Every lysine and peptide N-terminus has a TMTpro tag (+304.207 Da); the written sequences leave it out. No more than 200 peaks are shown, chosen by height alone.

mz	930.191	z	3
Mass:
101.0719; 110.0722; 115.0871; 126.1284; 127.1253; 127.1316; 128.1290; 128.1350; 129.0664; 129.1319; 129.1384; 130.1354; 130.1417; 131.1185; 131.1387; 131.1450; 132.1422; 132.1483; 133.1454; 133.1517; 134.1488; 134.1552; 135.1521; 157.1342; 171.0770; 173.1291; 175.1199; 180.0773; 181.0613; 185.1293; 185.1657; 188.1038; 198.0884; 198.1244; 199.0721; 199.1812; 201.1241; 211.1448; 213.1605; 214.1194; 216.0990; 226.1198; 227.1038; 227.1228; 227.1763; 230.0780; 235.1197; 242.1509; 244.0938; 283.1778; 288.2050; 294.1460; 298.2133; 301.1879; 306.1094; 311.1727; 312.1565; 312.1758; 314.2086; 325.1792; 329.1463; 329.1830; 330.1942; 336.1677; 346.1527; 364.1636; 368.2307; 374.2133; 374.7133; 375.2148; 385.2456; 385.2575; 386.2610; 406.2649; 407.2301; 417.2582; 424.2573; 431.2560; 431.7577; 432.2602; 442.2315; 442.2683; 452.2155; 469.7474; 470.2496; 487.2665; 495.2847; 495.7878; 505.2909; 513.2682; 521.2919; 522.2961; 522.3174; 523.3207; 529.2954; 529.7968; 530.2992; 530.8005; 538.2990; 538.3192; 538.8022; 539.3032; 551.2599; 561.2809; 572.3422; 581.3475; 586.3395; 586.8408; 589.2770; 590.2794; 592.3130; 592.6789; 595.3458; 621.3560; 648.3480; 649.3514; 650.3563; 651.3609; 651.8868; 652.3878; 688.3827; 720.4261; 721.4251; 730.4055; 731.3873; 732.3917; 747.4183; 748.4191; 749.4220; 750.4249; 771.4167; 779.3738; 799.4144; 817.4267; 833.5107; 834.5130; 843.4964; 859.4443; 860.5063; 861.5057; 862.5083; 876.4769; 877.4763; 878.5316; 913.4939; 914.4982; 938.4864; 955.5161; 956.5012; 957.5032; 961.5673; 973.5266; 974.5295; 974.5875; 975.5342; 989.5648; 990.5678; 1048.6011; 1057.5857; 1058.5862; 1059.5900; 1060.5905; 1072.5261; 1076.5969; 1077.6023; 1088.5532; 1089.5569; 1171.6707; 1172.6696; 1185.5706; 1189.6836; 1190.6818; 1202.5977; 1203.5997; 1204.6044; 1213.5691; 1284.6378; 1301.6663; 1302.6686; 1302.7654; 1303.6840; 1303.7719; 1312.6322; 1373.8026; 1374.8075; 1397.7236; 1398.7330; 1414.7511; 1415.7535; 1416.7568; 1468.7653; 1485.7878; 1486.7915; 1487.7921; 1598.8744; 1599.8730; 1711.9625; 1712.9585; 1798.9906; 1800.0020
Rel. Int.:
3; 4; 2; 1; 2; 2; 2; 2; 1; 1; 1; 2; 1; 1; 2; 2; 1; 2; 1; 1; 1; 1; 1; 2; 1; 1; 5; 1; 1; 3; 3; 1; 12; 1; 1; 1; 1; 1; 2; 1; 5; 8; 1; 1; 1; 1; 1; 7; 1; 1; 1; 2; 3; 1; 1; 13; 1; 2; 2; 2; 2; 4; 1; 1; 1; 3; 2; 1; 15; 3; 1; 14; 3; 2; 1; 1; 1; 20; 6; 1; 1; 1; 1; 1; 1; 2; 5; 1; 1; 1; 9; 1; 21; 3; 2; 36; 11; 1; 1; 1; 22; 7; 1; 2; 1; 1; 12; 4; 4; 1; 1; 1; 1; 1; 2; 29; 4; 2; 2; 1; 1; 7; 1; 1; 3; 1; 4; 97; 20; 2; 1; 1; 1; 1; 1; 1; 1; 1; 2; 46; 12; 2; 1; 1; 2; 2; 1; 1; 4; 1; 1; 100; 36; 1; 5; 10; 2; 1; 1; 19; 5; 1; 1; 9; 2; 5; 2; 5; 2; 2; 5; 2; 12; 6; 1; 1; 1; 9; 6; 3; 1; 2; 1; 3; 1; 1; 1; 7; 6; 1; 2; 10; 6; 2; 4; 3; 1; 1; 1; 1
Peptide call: not identified

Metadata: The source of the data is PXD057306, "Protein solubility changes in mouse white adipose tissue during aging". Sampled organism(s): Mus musculus. Proteolytic enzyme: trypsin. Which instrument and fragmentation? Q Exactive HF and HCD.